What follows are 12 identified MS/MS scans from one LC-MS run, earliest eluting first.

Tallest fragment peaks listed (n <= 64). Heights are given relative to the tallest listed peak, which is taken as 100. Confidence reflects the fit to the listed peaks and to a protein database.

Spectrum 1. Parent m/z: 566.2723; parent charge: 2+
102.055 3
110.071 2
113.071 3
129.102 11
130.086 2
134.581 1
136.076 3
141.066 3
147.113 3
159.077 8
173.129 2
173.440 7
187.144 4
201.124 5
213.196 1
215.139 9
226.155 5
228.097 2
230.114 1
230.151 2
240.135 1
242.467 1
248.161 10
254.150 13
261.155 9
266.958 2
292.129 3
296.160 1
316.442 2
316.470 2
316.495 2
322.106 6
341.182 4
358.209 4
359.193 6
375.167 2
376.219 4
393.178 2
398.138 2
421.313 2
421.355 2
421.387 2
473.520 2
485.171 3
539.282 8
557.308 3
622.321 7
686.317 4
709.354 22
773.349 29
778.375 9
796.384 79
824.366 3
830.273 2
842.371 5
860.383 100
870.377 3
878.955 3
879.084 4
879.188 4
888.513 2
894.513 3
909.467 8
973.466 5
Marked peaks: y(1) +K 147.113 | y(2) +T 248.161 | y(3) +Q 376.219 | y(4) +Y 539.282 | y(5) +M(ox) 686.317 | y(6) +S 773.349 | y(7) +S 860.383 | y(8) +I 973.466 | b(2) +GT 159.077 | b(4) +IS 359.193 | y(1)-H2O 129.102 | y(1)-NH3 130.086 | y(2)-H2O 230.151 | y(3)-H2O 358.209 | y(5)-CH4SO 622.321 | y(6)-CH4SO 709.354 | y(7)-CH4SO 796.384 | y(7)-H2O 842.371 | y(8)-CH4SO 909.467 | b(2)-H2O 141.066 | b(3)-H2O 254.150 | b(4)-H2O 341.182 | int IS-CO 173.129 | int TI-CO 187.144 | int IS 201.124 | int TI 215.139 | int QT 230.114 | int YQ 292.129 | int SSM(ox) 322.106 | int YQT-H2O 375.167 | int YQT 393.178 | int SM(ox)Y 398.138 | int SSM(ox)Y 485.171 | imm Y 136.076
Top candidate: GTISSM(ox)YQTK 99%
PTMs: oxidation on M6; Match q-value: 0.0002; Species: Homo sapiens; Order not fixed by the main ion series: G1-T2

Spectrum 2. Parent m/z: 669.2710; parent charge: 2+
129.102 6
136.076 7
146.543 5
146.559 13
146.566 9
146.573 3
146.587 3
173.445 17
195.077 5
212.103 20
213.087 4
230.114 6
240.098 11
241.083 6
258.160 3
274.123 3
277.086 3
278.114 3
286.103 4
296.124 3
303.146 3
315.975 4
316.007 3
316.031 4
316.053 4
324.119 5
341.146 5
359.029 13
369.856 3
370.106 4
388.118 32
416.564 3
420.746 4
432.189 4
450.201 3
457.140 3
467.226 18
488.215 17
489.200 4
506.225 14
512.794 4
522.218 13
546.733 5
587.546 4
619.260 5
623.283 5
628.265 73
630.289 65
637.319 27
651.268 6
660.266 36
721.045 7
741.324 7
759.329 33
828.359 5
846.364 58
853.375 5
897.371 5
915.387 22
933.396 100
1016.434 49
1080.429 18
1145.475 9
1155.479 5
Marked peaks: y(3) +REY 467.226 | y(4) +Y 630.289 | y(5) +E 759.329 | y(6) +S 846.364 | y(7) +S 933.396 | y(8) +M(ox) 1080.429 | y(3)-NH3 450.201 | y(5)-H2O 741.324 | y(6)-H2O 828.359 | y(7)-H2O 915.387 | y(8)-CH4SO 1016.434 | y(9)-CH4SO 1145.475 | b(2)-H2O 240.098 | b(2)-NH3 241.083 | b(3)-CH4SO 341.146 | b(3)-NH3 388.118 | a(2) 230.114 | p-H2O(2+) 660.266 | int EM(ox) 277.086 | imm Y 136.076
Top candidate: QEM(ox)SSEYREY 99%
PTMs: oxidation on M3; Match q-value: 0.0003; Species: Homo sapiens; Order not fixed by the main ion series: Q1-E2, R8-Y10

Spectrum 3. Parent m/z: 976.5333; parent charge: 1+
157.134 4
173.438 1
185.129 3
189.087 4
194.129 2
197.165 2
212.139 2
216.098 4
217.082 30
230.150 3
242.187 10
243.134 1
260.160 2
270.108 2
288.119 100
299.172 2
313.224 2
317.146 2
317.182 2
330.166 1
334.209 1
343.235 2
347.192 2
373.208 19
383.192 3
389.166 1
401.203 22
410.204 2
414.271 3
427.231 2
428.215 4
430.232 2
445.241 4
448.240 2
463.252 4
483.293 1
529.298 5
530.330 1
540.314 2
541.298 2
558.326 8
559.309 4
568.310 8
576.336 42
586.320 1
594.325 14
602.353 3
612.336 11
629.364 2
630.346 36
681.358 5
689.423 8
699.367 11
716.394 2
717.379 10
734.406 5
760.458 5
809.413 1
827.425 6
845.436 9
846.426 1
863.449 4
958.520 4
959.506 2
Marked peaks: y(2) +QI 260.160 | y(3) +S 347.192 | y(4) +T 448.240 | y(5) +K 576.336 | y(6) +I 689.423 | y(7) +A 760.458 | b(2) +SE 217.082 | b(3) +A 288.119 | b(4) +I 401.203 | b(5) +K 529.298 | b(6) +T 630.346 | b(7) +S 717.379 | b(8) +Q 845.436 | y(4)-H2O 430.232 | y(5)-H2O 558.326 | y(5)-NH3 559.309 | b(4)-H2O 383.192 | b(6)-H2O 612.336 | b(7)-H2O 699.367 | b(8)-H2O 827.425 | a(2) 189.087 | a(4) 373.208 | a(6) 602.353 | p-H2O 958.520 | p-NH3 959.506 | int AI-CO 157.134 | int AI 185.129 | int KT-H2O 212.139 | int SQ 216.098 | int KT 230.150 | int IK 242.187 | int KTS-H2O 299.172 | int AIK 313.224 | int TSQ 317.146 | int KTS 317.182 | int IKT 343.235 | int AIKT 414.271 | int KTSQ 445.241
Top candidate: SEAIKTSQI 99%
PTMs: none; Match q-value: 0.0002; Species: Homo sapiens; Order not fixed by the main ion series: S1-E2

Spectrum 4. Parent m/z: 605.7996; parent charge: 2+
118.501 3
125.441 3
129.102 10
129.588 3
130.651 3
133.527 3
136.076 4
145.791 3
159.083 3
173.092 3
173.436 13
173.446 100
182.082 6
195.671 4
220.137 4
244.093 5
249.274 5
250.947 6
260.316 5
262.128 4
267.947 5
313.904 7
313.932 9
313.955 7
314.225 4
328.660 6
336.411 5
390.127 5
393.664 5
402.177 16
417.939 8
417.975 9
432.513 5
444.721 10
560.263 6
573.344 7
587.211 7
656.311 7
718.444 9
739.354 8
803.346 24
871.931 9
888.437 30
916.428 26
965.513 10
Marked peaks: y(1) +Y 182.082 | b(2) +NE 244.093 | b(5) +QRQ 656.311 | b(5)(2+) 328.660 | b(6) +M(ox) 803.346 | b(6)(2+) 402.177 | b(7) +L 916.428 | b(6)-NH3(2+) 393.664 | b(8)-CH4SO 965.513 | a(7) 888.437 | int QRQM(ox) 560.263 | imm Y 136.076
Top candidate: NEQRQM(ox)LLY 99%
PTMs: oxidation on M6; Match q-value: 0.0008; Species: Homo sapiens; Order not fixed by the main ion series: N1-E2, Q3-Q5

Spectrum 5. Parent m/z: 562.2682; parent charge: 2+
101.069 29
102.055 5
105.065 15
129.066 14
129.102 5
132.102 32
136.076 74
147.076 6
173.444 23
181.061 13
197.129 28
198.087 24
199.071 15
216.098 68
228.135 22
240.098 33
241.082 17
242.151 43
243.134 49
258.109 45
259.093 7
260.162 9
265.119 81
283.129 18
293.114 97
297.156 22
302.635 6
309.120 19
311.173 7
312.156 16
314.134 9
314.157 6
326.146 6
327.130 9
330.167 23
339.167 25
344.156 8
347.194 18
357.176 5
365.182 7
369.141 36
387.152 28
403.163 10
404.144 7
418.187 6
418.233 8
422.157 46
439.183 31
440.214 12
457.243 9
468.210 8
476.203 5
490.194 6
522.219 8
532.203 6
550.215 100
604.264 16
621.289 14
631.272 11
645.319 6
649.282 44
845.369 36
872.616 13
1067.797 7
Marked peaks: y(1) +I 132.102 | y(2) +Q 260.162 | y(3) +S 347.194 | b(2) +YE 293.114 | b(3) +E 422.157 | b(4) +Q 550.215 | b(5) +V 649.282 | y(2)-H2O 242.151 | y(2)-NH3 243.134 | y(3)-NH3 330.167 | y(4)-H2O 457.243 | b(3)-H2O 404.144 | b(4)-H2O 532.203 | b(5)-H2O 631.272 | a(2) 265.119 | a(4) 522.219 | a(5) 621.289 | int QS-H2O 198.087 | int QS 216.098 | int QV 228.135 | int EQ-H2O 240.098 | int EE-H2O 241.082 | int EQ 258.109 | int EE 259.093 | int QSQ-H2O 326.146 | int EQV-H2O 339.167 | int QSQ 344.156 | int EQV 357.176 | int EEQ-H2O 369.141 | int EEQ 387.152 | imm E 102.055 | imm Y 136.076
Top candidate: YEEQVQSQI 99%
PTMs: none; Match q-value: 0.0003; Species: Homo sapiens; Order not fixed by the main ion series: Y1-E2

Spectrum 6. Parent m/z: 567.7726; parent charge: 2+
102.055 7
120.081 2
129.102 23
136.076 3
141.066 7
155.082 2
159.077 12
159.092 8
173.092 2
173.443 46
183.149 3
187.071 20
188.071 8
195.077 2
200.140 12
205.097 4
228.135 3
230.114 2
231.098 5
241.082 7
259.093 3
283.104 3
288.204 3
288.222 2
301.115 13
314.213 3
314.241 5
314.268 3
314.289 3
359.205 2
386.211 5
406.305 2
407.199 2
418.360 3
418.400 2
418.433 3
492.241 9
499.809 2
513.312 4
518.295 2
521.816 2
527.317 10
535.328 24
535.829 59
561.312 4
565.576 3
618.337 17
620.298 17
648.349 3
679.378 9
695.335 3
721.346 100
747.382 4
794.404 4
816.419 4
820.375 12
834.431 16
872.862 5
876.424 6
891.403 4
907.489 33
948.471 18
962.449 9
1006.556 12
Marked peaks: y(1) +W 205.097 | y(3) +RM 492.241 | y(4) +Q 620.298 | y(5) +T 721.346 | y(6) +I 834.431 | y(7) +N 948.471 | b(2) +GE 187.071 | b(3) +N 301.115 | y(6)-H2O 816.419 | b(3)-H2O 283.104 | a(2) 159.077 | imm E 102.055 | imm W 159.092
Top candidate: GENITQRMW 99%
PTMs: none; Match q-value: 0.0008; Species: Homo sapiens; Order not fixed by the main ion series: G1-E2, R7-M8

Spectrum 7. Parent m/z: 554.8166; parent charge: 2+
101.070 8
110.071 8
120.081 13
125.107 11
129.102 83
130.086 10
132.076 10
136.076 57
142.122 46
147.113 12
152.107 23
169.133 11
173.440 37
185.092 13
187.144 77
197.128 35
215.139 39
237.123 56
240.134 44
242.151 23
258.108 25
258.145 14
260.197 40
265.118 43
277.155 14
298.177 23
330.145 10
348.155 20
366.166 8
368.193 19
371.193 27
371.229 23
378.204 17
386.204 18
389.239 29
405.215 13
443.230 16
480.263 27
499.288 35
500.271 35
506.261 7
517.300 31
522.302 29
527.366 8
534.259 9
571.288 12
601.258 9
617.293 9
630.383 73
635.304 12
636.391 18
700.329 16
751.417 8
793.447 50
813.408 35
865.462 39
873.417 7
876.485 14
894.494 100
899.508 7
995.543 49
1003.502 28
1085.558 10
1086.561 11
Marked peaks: y(2) +KL 260.197 | y(3) +E 389.239 | y(4) +Q 517.300 | y(5) +L 630.383 | y(6) +Y 793.447 | y(7) +T 894.494 | y(8) +T 995.543 | b(2) +LT 215.139 | y(3)-H2O 371.229 | y(4)-H2O 499.288 | y(4)-NH3 500.271 | y(7)-H2O 876.485 | b(2)-H2O 197.128 | b(3)-H2O 298.177 | b(8)-H2O(2+) 480.263 | a(2) 187.144 | int TY-CO 237.123 | int EK-H2O 240.134 | int LQ 242.151 | int QE 258.108 | int EK 258.145 | int TY 265.118 | int YL 277.155 | int TTY-H2O 348.155 | int TTY 366.166 | int QEK-H2O 368.193 | int LQE 371.193 | int TYL 378.204 | int QEK 386.204 | int YLQ 405.215 | int TYLQ 506.261 | int YLQE 534.259 | imm Q 101.070 | imm Y 136.076
Top candidate: LTTYLQEKL 99%
PTMs: none; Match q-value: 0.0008; Species: Homo sapiens; Order not fixed by the main ion series: K8-L9

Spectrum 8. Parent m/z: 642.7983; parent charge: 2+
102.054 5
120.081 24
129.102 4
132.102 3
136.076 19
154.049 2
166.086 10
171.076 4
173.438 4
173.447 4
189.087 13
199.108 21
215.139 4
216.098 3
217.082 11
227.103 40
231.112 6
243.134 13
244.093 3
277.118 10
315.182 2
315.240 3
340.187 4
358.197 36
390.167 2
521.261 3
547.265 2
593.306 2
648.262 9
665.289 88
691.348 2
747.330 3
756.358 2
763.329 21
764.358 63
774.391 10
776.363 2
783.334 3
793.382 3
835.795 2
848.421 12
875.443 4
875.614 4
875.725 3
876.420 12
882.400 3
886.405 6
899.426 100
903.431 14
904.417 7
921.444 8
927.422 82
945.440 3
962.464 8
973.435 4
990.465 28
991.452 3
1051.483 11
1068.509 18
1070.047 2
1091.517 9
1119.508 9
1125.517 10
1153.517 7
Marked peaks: y(1) +F 166.086 | y(6) 793.382 | y(7) +Q 921.444 | y(8) +F 1068.509 | b(2) +SE 217.082 | b(7) 876.420 | b(8) +N 990.465 | b(9) +E 1119.508 | y(2)-H2O 277.118 | y(6)-NH3 776.363 | y(7)-H2O 903.431 | y(7)-NH3 904.417 | y(8)-NH3 1051.483 | b(8)-NH3 973.435 | a(2) 189.087 | a(7) 848.421 | a(8) 962.464 | a(9) 1091.517 | int FQRD 547.265 | imm E 102.054 | imm F 120.081
Top candidate: SEFQRDLNEF 99%
PTMs: none; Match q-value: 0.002; Species: Homo sapiens; Order not fixed by the main ion series: S1-E2, R5-L7
Another precursor seems to contribute: REYTDVYPEI, charge 2, m/z 642.81; its peaks: y(1) 132.102 | y(3) 358.197 | y(4) 521.261 | b(5) 665.289 | b(6) 764.358 | b(7) 927.422 | b(9) 1153.517

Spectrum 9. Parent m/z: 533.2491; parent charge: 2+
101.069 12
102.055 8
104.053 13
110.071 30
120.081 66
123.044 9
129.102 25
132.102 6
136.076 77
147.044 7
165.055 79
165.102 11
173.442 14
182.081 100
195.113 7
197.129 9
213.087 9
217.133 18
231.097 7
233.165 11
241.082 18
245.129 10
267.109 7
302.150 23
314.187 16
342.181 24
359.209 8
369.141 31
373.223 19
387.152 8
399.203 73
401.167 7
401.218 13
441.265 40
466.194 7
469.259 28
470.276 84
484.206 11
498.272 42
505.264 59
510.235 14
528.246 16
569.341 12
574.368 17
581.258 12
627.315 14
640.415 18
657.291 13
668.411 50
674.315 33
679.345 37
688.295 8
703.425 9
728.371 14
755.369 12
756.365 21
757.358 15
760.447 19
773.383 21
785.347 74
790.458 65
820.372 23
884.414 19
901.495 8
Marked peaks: y(1) +Y 182.081 | y(6) 679.345 | b(3) +EEQ 387.152 | b(4) +P 484.206 | b(5) +P 581.258 | b(7) +FG 785.347 | b(8) +V 884.414 | b(2)-H2O 241.082 | b(3)-H2O 369.141 | b(4)-H2O 466.194 | a(1) 102.055 | a(2) 231.097 | int PFG 302.150 | int PPF 342.181 | int PPFG 399.203 | int PFGV 401.218 | int PPFGV 498.272 | imm F 120.081 | imm Y 136.076
Top candidate: EEQPPFGVY 99%
PTMs: none; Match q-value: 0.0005; Species: Homo sapiens; Order not fixed by the main ion series: E1-Q3, F6-G7

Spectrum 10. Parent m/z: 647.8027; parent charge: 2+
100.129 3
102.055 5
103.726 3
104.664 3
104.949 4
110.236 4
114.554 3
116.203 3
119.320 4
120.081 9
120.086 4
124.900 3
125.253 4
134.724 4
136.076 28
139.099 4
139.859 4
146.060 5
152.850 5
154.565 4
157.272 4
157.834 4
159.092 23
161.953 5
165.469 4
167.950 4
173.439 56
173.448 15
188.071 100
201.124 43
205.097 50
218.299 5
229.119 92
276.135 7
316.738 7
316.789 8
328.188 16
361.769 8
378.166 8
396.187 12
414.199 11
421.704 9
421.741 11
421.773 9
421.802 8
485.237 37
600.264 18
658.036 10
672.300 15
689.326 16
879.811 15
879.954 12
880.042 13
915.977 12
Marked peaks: y(1) +W 205.097 | y(2) +A 276.135 | y(6) 689.326 | b(2) +VE 229.119 | b(3) +V 328.188 | y(6)-NH3 672.300 | a(2) 201.124 | int VYD 378.166 | int PTTN 414.199 | int PTTNA 485.237 | imm E 102.055 | imm Y 136.076 | imm W 159.092
Top candidate: VEVYDPTTNAW 99%
PTMs: none; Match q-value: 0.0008; Species: Homo sapiens; Order not fixed by the main ion series: V1-E2, Y4-D5, P6-N9

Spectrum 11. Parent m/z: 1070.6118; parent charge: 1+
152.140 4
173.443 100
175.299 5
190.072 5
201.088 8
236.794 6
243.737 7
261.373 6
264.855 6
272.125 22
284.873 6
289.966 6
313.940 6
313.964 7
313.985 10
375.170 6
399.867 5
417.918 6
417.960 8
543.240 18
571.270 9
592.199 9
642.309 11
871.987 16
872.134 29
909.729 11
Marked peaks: b(2) +AE 201.088 | b(3) +A 272.125 | b(6) +EAV 571.270 | b(7) +A 642.309
Top candidate: AEAEAVAALLL 90%
PTMs: none; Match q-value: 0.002; Species: Homo sapiens; Order not fixed by the main ion series: A1-E2, E4-V6, A8-L11

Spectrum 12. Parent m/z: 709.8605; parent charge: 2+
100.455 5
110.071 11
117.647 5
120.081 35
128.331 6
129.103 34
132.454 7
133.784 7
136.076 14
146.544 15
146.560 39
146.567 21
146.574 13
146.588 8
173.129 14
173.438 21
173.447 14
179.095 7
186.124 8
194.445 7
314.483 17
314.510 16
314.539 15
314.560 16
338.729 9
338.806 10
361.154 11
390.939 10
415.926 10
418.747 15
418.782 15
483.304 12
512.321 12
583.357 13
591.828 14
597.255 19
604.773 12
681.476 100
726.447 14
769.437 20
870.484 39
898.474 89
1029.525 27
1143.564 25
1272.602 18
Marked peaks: b(4) 512.321 | b(5) +A 583.357 | b(6) +W 769.437 | b(7) +E 898.474 | b(8) +M 1029.525 | b(9) +N 1143.564 | b(10) +E 1272.602 | y(1)-H2O 129.103 | a(7) 870.484
Top candidate: RILEAWEMNEK 99%
PTMs: none; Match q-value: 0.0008; Species: Homo sapiens; Order not fixed by the main ion series: R1-E4

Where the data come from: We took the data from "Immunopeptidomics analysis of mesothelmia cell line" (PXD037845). Source species: Homo sapiens. Proteolytic digestion was not part of the sample preparation. Analysis was carried out on Orbitrap Fusion.